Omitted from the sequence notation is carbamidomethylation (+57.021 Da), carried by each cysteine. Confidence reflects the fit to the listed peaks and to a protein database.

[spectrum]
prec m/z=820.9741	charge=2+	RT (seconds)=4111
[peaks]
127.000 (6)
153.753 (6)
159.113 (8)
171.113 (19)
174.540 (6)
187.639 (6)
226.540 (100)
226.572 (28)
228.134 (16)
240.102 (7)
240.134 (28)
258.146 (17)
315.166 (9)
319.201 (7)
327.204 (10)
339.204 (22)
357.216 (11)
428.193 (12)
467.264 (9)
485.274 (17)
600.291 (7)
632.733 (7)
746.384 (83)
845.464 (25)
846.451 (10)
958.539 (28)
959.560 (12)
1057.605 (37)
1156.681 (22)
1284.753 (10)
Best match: VASVQVVIVPCGITAK
ID confidence: confident
Mods: only the fixed ones
Monoisotopic mass: 1639.9331 Da
Precursor error: +0.3 ppm
Backbone bonds with an ion: 9 of 15
Protein match: proline--tRNA ligase (FOMPIDRAFT_1128514, S8DXT1)
Location: 499-514
Precursor neutral mass: 1639.934 Da
Residues whose order the peaks leave open: V1-A2, P10-I13, T14-K16
Assignments:
746.384	y7
1057.605	y10
958.539	y9
240.134	b3-H2O
845.464	y8
339.204	b4-H2O
1156.681	y11
171.113	b2
485.274	b5
258.146	b3
228.134	VQ internal
357.216	b4
327.204	VQV internal
1284.753	y12
315.166	SVQ internal
467.264	b5-H2O
319.201	y3

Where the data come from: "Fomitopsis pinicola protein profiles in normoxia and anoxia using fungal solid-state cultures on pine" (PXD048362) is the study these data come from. The sample was sourced from Fomitopsis pinicola. Proteins were cut into peptides with trypsin. Spectra were acquired on Orbitrap Exploris 480.